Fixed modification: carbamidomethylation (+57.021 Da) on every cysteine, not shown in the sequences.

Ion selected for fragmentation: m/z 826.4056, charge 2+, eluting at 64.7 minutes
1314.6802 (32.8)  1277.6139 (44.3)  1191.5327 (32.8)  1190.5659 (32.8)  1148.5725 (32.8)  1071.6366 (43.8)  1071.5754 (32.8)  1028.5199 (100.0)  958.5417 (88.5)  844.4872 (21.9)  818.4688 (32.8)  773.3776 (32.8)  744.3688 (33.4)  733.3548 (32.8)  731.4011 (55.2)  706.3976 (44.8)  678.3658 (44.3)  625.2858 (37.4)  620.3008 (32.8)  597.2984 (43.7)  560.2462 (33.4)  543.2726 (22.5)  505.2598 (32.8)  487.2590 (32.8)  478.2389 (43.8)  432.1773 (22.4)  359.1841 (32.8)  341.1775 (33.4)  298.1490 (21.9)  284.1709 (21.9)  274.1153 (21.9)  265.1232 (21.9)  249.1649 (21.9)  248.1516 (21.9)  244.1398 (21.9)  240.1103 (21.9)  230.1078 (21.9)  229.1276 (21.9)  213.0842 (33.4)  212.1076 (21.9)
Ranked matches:
1. KGEFYFFIDEQTK | 90%
Formula: C79H110N16O23 | Calculated monoisotopic mass: 1650.7930 Da | Precursor mass error: +2.2 ppm | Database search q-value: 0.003 | Organism: Oncorhynchus mykiss | Neutral mass: 1650.797 Da | Order not fixed by the main ion series: K1-F4, F6-I8, E10-K13
Matched peaks: 625.2858 -> b5, 487.2590 -> y4-H2O, 505.2598 -> y4, 620.3008 -> y5, 1190.5659 -> y9

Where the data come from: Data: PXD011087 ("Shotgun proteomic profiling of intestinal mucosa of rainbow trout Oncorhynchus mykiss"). The material is from Oncorhynchus mykiss. The sample: material: posterior intestinal mucosa; treatment: Yersinia ruckeri biotype 1 (CSF007-82) bath exposure; time: 3 days post exposure; extract: FASP tryptic digest. Cleavage enzyme: trypsin. Measurements were performed with TripleTOF 5600 as the instrument.